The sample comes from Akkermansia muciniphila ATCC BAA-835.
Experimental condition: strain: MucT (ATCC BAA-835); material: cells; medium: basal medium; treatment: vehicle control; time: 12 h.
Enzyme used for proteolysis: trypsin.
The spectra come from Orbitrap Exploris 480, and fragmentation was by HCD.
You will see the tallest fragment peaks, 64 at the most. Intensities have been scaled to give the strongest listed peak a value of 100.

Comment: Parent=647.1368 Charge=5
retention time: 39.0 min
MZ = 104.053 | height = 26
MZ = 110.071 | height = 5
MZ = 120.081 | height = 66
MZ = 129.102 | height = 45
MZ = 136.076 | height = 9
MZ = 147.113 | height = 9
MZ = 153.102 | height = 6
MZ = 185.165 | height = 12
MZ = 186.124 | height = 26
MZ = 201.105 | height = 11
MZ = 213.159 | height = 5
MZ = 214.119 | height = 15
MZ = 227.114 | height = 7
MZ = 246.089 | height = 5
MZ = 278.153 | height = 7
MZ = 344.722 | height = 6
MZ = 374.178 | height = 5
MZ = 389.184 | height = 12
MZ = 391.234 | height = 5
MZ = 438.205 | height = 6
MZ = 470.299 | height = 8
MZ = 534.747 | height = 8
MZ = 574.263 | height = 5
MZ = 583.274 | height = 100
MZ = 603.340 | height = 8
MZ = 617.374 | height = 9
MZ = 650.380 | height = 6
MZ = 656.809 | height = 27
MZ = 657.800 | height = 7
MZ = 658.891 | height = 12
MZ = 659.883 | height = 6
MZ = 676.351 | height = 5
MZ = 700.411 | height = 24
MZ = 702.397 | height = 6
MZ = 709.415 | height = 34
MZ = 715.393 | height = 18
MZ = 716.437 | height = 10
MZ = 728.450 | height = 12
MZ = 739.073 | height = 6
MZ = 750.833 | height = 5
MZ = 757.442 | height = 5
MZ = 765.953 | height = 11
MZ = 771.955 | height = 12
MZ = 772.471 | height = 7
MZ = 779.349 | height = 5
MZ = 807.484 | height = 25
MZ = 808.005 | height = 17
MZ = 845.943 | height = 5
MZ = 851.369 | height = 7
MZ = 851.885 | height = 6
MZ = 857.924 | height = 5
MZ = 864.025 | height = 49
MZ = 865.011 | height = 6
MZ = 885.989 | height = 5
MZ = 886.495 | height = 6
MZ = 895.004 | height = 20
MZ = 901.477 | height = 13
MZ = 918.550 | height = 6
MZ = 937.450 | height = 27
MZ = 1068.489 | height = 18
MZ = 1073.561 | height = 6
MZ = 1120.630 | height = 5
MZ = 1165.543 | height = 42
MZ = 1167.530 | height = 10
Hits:
#1 VLKEFVFTRPVTLSGGGMFPMGDDMKLMK - almost certain
Monoisotopic mass: 3230.6364 Da
Bonds covered: 18 of 28
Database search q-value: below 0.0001
Source protein: Uncharacterized protein (Amuc_1828, B2UN35)
Taxon: Akkermansia muciniphila
Neutral mass: 3230.648 Da
Stretches of unproven order: V1-L2, K3-E4, F7-V11, S14-G15, G22-D24, M25-K26
Marked peaks: {"104.05": "imm(M)", "120.08": "imm(F)", "129.10": "y1-H2O+", "147.11": "y1+", "185.17": "a2+", "213.16": "b2+", "246.09": "int. GGM", "278.15": "y2+", "389.18": "y10+++", "391.23": "y3+", "438.21": "y11+++", "470.30": "b4+", "534.75": "y9++", "574.26": "y10-H2O++", "583.27": "y10++", "617.37": "b5+", "650.38": "y5+", "656.81": "y11++", "658.89": "b11++", "700.41": "b12-H2O++", "709.42": "b12++", "716.44": "b6+", "750.83": "y13++", "757.44": "b13-NH3++", "765.95": "b13++", "779.35": "y14++", "851.37": "y16++", "885.99": "b17-H2O++", "886.50": "b17-NH3++", "895.00": "b17++", "937.45": "y8+", "1068.49": "y9+", "1165.54": "y10+"}